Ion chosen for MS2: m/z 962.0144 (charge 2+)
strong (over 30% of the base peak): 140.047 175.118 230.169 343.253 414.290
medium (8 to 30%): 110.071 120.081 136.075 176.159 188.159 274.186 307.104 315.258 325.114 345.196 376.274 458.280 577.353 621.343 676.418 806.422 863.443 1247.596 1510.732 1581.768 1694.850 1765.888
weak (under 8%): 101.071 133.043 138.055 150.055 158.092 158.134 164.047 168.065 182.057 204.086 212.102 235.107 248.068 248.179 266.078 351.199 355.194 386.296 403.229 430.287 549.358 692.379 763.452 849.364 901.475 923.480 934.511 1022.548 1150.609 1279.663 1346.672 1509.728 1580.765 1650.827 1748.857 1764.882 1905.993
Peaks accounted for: 101.071 is imm. Q; 133.043 is imm. C(cam); 136.075 is imm. Y; 158.092 is y1-NH3; 175.118 is y1; 230.169 is tag ion; 274.186 is y2; 315.258 is a1; 343.253 is b1; 386.296 is a2; 403.229 is y3; 414.290 is b2; 549.358 is a3; 577.353 is b3; 676.418 is b4; 763.452 is b5; 901.475 is y7; 923.480 is b6; 1022.548 is b7; 1150.609 is b8; 1247.596 is y10; 1346.672 is y11; 1509.728 is y12; 1580.765 is y13
Best candidate: (+229.16)-LAYVSC(+57.02)VQQLEEVR
Assignment confidence: confident, 99%
PTMs: a TMT 6/10/11-plex tag on the N-terminus and carbamidomethylation on C6; Monoisotopic mass: 1922.0134 Da; Cleavages seen: 11 of 13; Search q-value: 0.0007; Protein: lysophospholipase (NEMVEDRAFT_v1g115565, A7SEQ9); Position in protein: 1059-1072; Measured neutral mass: 1922.014 Da; Order not shown by the fragments: Q9-E11

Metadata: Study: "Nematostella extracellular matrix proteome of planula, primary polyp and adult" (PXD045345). Species sampled: Nematostella vectensis. Experimental condition: material: decellularized mesoglea (extracellular matrix). Enzyme: trypsin. Spectra from Q Exactive.